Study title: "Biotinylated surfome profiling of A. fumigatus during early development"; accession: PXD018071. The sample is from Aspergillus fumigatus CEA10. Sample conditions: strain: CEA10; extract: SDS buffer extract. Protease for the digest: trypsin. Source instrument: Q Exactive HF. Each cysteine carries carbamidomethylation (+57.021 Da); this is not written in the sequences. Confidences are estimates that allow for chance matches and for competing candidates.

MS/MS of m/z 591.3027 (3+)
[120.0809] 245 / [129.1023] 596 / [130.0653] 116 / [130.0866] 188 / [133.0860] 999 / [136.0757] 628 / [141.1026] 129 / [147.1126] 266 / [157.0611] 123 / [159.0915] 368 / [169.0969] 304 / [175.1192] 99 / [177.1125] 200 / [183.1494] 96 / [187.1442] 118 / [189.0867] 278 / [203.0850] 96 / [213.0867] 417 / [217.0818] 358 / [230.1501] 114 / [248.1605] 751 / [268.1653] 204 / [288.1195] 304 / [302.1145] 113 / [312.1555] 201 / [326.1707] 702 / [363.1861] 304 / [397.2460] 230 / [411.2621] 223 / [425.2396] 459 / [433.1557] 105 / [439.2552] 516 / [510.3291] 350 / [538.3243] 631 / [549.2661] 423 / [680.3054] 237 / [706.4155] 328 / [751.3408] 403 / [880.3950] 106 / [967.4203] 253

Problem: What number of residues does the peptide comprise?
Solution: The peptide has 16 residues.

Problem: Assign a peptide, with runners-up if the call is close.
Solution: VPDLIPAVSEAMWDTK
P(correct): 0.99

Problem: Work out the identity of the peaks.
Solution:
* 248.1605 = y2
* 326.1707 = int. PDL
* 538.3243 = b5
* 129.1023 = y1-H2O
* 439.2552 = int. PDLI
* 425.2396 = b4
* 549.2661 = y4
* 213.0867 = int. PD
* 751.3408 = y6
* 159.0915 = immonium W
* 217.0818 = int. SE
* 510.3291 = a5
* 706.4155 = b7
* 288.1195 = int. SEA
* 169.0969 = int. PA
* 363.1861 = y3
* 189.0867 = int. SE-CO
* 147.1126 = y1
* 967.4203 = y8
* 680.3054 = y5
* 397.2460 = a4
* 268.1653 = int. PAV
* 312.1555 = b3
* 130.0866 = y1-NH3
* 141.1026 = int. PA-CO
* 230.1501 = y2-H2O
* 302.1145 = int. WD
* 880.3950 = y7
* 433.1557 = int. MWD
* 203.0850 = int. AM